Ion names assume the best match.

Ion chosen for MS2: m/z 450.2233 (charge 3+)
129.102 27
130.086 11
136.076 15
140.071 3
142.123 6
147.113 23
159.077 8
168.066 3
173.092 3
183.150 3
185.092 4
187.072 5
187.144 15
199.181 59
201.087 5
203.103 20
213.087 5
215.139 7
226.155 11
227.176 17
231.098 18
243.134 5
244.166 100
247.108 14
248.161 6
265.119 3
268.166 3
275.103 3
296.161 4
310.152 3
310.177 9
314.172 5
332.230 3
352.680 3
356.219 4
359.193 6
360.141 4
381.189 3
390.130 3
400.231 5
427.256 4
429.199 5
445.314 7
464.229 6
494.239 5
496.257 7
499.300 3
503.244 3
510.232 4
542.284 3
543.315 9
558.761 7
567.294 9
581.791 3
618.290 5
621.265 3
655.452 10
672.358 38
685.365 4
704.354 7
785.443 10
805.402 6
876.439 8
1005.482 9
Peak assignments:
* 129.102 = y1-H2O
* 130.086 = y1-NH3
* 136.076 = imm. Y
* 147.113 = y1
* 187.144 = a2
* 215.139 = b2
* 310.152 = ATH internal
* 310.177 = y2
* 352.680 = y5 2+
* 360.141 = TEE internal
* 381.189 = ATHA internal
* 494.239 = y8-H2O 2+
* 496.257 = y3
* 503.244 = y8 2+
* 558.761 = y9-H2O 2+
* 567.294 = y4
* 618.290 = y10 2+
* 704.354 = y5
* 805.402 = y6
* 876.439 = y7
* 1005.482 = y8
Best candidate: ITEEATHAWYK
Estimated confidence: almost certain
Close rivals: none in contention
Formula: C62H89N15O19 | Precursor mass error: +1.6 ppm | Share of listed intensity explained: 29% | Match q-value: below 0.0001 | Source protein: Membrane-bound NiFe hydrogenase large subunit (hydB, A0AA86DZD7) | Residues: 325-335 | Protein's organism: Sulfurospirillum multivorans | Neutral mass: 1347.648 Da

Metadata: Species in the dataset: Sulfurospirillum multivorans and Sulfurospirillum cavolei NBRC 109482. Conditions of this sample: material: cells; extract: crude extract, short SDS gel cleanup. Protein digestion was performed with trypsin. The mass spectrometer used was Orbitrap Fusion, with HCD as the fragmentation method.